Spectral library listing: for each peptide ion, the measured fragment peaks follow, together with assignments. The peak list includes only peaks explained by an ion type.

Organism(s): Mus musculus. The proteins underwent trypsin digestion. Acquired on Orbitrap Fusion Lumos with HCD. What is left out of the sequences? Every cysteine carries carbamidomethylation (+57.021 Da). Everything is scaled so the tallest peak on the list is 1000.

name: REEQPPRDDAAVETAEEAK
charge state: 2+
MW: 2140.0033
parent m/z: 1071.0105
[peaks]
218.150; 32 = y(2)
286.151; 63 = b(2)
329.182; 20 = y(3)-H2O
347.192; 24 = y(3)
387.199; 20 = a(3)
415.193; 184 = b(3)
476.234; 28 = y(4)
543.252; 136 = b(4)
547.272; 28 = y(5)
562.260; 51 = b(9)++
648.320; 83 = y(6)
747.352; 96 = b(13)++
777.363; 44 = y(7)
789.371; 17 = b(14)-NH3++
797.875; 25 = b(14)++
833.393; 27 = b(15)++
876.430; 35 = y(8)
889.400; 25 = b(16)-NH3++
893.459; 36 = b(7)
897.916; 152 = b(16)++
947.471; 29 = y(9)
953.923; 32 = b(17)-NH3++
962.437; 258 = b(17)++
983.956; 23 = y(18)-H2O++
984.461; 38 = y(18)-H2O++ isotope
989.445; 17 = b(18)-NH3++
991.461; 38 = b(8)-NH3
997.956; 119 = b(18)++
998.455; 174 = b(18)++ isotope
1008.485; 167 = b(8)
1018.505; 312 = y(10)
1062.004; 438 = parent-H2O++
1062.501; 1000 = parent-NH3++
1105.504; 30 = b(9)-H2O
1106.490; 85 = b(9)-NH3
1123.512; 208 = b(9)
1133.531; 179 = y(11)
1248.558; 46 = y(12)
1347.624; 21 = b(12)-NH3
1476.671; 19 = b(13)-NH3
1493.694; 41 = b(13)
1598.763; 69 = y(15)
1709.796; 41 = y(16)-NH3
1726.828; 37 = y(16)
1727.823; 44 = y(16) isotope
1855.864; 21 = y(17)
END
Match probability: 0.99